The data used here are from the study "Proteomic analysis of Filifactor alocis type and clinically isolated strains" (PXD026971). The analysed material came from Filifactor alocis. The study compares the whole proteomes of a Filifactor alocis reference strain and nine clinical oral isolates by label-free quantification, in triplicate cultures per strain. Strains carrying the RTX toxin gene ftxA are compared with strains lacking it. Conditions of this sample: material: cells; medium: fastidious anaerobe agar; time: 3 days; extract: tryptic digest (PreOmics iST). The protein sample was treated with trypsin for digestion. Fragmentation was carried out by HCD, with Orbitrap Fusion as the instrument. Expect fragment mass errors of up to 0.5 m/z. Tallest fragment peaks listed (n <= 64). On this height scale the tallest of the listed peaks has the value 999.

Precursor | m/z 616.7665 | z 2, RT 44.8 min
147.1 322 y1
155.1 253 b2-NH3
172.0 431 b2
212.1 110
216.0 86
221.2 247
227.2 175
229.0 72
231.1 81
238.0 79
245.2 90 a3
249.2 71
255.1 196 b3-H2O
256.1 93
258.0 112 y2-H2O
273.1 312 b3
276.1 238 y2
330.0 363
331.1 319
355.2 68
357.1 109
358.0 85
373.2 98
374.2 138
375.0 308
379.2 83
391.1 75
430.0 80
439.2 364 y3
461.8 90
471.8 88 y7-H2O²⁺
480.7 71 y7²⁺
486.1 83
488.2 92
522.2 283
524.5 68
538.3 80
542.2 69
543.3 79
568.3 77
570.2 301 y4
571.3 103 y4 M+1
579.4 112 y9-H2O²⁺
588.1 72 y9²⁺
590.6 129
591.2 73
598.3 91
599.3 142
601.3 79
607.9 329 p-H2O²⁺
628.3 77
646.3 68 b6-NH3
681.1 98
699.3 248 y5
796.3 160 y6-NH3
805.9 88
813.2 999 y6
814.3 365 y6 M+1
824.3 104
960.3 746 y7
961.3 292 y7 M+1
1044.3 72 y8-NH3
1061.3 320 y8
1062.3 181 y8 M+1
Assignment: GNTFNEMYEK
Probability correct: 99%
Modifications: none; Monoisotopic mass: 1231.5179 Da; Share of listed intensity explained: 60%; Backbone bonds with an ion: 9 of 9; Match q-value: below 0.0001